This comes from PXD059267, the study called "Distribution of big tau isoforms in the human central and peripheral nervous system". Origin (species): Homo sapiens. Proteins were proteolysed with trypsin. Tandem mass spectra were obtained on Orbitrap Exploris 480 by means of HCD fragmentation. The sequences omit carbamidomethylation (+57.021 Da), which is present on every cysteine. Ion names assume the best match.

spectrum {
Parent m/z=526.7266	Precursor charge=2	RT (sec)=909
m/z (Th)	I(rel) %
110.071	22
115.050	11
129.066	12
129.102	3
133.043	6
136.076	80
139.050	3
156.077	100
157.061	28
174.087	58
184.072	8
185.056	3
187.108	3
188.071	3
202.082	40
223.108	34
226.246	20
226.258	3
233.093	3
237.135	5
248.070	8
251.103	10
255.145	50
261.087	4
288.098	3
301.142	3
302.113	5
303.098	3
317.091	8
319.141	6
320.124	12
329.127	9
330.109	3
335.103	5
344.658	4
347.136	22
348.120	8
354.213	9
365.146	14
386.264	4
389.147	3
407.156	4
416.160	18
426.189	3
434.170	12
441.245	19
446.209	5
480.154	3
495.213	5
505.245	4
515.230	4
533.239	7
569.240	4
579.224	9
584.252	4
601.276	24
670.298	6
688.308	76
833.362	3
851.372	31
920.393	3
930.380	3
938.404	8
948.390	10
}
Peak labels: H immonium 110.07; C(cam) immonium 133.04; Y immonium 136.08; y1 156.08; a2 174.09; b2-H2O 184.07; b2-NH3 185.06; int SV 187.11; b2 202.08; int SY-CO 223.11; int SY-H2O 233.09; y2-H2O 237.14; int SC 248.07; int SY 251.10; y2 255.15; y5++ 301.14; int SCS-H2O 317.09; int SCS 335.10; y6++ 344.66; b3-H2O 347.14; b3-NH3 348.12; y3 354.21; b3 365.15; y7++ 426.19; b4-H2O 434.17; y4 441.25; int CSVV 446.21; y5 601.28; y6-H2O 670.30; y6 688.31; y7-H2O 833.36; y7 851.37; y8-H2O 920.39; y8 938.40
Interpretation: NSYSCSVVH (confidence 99%)
Molecular formula: C43H65N13O16S
Mass error: -0.6 ppm
Backbone bonds with an ion: 8 of 8
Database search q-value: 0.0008
Precursor neutral mass: 1051.439 Da
Peptide ends: one end was not made by the enzyme
Order taken from the database: none